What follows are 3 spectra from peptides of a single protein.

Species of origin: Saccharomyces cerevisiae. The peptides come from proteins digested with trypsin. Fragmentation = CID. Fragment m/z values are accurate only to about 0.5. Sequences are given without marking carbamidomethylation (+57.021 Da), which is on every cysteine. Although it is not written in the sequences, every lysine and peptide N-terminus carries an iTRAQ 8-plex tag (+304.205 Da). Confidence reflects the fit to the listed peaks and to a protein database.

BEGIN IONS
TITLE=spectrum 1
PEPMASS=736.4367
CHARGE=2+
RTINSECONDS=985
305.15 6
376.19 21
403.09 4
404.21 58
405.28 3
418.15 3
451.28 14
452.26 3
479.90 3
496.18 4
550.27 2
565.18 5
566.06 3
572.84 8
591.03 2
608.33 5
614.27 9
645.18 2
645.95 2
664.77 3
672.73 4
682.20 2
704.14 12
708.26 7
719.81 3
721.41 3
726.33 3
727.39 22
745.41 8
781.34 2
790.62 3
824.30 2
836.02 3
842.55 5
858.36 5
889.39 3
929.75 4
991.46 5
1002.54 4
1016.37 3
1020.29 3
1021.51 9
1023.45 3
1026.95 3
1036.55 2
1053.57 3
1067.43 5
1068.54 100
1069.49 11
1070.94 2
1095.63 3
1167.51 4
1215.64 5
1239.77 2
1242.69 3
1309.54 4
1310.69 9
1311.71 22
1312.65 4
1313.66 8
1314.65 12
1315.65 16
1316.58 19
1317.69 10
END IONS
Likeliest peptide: VPEDIYK
Estimated probability: 0.95
Annotation:
y6	1068.54
b1	404.21
y3 or b4-H2O	727.39
a1	376.19
y1	451.28
y6 M+1	1069.49
y2	614.27
b6	1021.51
b4	745.41
y4	842.55
b5	858.36
b1 M+1	405.28
y1 M+1	452.26

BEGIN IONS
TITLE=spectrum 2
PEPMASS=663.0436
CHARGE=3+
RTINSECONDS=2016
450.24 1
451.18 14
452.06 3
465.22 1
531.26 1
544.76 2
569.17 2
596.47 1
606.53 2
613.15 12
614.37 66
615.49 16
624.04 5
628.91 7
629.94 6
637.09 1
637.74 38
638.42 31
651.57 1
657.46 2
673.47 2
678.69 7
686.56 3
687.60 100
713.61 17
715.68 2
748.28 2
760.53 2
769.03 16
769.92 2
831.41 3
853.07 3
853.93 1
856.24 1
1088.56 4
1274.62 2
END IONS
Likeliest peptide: LIVDNDNWVYK
Estimated probability: 0.99
Annotation:
b9++	687.60
y2	614.37
b8++	637.74
y3	713.61
y2 M+1	615.49
b10++	769.03
y1	451.18
y7-H2O++ or y7-NH3++	613.15
b8-H2O++	628.91
b7	1088.56
y1 M+1	452.06
b8	1274.62

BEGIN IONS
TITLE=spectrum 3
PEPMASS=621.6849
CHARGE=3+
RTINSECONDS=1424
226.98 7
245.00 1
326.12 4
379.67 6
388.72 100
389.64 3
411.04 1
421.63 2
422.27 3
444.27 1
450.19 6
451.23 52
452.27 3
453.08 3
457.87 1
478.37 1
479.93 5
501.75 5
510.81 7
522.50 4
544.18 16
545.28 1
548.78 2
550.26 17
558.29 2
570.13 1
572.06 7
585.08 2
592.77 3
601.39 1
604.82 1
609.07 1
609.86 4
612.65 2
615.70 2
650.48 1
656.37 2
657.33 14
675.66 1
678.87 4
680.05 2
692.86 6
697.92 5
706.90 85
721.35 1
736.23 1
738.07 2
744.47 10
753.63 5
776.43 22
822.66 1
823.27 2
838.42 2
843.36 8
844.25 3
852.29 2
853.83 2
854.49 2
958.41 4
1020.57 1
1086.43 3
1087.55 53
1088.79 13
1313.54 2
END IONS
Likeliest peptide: YLYVDEPEVK
Estimated probability: 0.99
Annotation:
y4++	388.72
b9++	706.90
b6	1087.55
y1	451.23
y4	776.43
y2	550.26
b6++	544.18
b8++	657.33
b3	744.47
b4	843.36
y6++	510.81
b5++	479.93
b9-H2O++	697.92
y6-H2O++	501.75
b5	958.41
y5++	453.08
y1 M+1	452.27
b4 M+1	844.25
b7++	592.77
precursor-H2O+++	615.70
b8	1313.54

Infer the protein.
26S proteasome regulatory subunit RPN1 (RPN1, P38764).

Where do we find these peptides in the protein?
VPEDIYK (353-359), LIVDNDNWVYK (399-409), YLYVDEPEVK (439-448).

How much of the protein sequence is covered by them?
28 of 993 residues (3%).